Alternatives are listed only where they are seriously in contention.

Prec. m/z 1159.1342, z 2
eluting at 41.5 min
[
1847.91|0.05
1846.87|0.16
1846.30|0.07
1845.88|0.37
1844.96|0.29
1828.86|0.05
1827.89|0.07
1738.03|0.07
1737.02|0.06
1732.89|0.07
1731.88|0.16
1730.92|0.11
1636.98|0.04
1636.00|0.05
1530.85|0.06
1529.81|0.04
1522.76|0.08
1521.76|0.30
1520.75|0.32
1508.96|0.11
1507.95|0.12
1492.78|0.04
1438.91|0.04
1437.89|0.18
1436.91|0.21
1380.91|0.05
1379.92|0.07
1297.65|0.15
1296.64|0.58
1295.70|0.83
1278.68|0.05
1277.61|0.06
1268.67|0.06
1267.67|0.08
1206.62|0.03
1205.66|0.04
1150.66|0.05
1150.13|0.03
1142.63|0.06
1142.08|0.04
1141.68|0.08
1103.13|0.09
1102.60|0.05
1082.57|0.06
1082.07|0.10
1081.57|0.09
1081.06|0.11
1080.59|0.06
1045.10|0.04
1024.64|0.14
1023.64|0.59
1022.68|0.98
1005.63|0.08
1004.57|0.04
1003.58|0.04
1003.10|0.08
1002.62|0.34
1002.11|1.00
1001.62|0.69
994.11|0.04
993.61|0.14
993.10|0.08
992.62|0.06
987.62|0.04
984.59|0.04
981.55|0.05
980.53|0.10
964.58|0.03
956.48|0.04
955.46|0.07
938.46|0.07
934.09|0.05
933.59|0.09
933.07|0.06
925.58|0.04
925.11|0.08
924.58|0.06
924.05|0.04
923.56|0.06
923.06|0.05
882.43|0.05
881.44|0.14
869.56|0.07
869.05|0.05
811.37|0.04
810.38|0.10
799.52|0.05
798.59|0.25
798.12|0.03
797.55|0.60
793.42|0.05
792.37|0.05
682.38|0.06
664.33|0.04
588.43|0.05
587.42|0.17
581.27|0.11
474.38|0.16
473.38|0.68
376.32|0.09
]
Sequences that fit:
1) (ac)-ASDHQTQAGK(tmt)PQPLNPK(tmt), 0.99
Modified residues: acetylation on the N-terminus, a TMT 6/10/11-plex tag on K10 and a TMT 6/10/11-plex tag on K17
Chemical formula: C95[13C]8H167N27[15N]2O31
Error: -2.3 ppm
Intensity explained: 64%
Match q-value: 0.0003
From protein: Beta-crystallin B2 (CRYBB2, P02522)
Residues: 2-18
Protein's organism: Bos taurus
Measured neutral mass: 2316.254 Da
Order not fixed by the main ion series: A1-D3, P13-L14
Fragment assignments: 1022.68 is y(7); 1295.70 is b(10); 1001.62 is y(14)(2+); 473.38 is y(2); 797.55 is y(5); 1023.64 is y(7) 13C; 1296.64 is b(10) 13C; 1845.88 is b(15) 13C; 1520.75 is b(12); 1521.76 is b(12) 13C; 1844.96 is b(15); 1436.91 is y(9); 1437.89 is y(9) 13C; 587.42 is y(3); 474.38 is y(2) 13C; 881.44 is b(8); 1507.95 is y(10); 1508.96 is y(10) 13C; 581.27 is b(5); 1730.92 is b(14); 810.38 is b(7); 376.32 is y(1); 1005.63 is y(7)-NH3; 1267.67 is a(10); 938.46 is b(9); 1827.89 is b(15)-NH3; 1379.92 is y(8); 1738.03 is y(12) 13C; 933.07 is y(13)(2+); 1277.61 is b(10)-H2O; 1737.02 is y(12); 682.38 is b(6); 1828.86 is b(15)-NH3 13C; 882.43 is b(8) 13C; 588.43 is y(3) 13C; 792.37 is b(7)-H2O; 1380.91 is y(8) 13C; 1636.00 is y(11); 869.05 is y(12)(2+); 664.33 is b(6)-H2O; 811.37 is b(7) 13C; 925.58 is y(6); 1636.98 is y(11) 13C; 1492.78 is a(12); 1150.13 is precursor-H2O(2+)

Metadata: Species in the dataset: Homo sapiens and Bos taurus. The sample: material: eye lens; extract: tryptic peptides, high-pH reversed-phase fraction; fraction: 4. Digestion protease: trypsin. Acquisition: CID on Orbitrap Fusion Lumos. Low-resolution MS/MS; allow 0.5 m/z on fragment masses.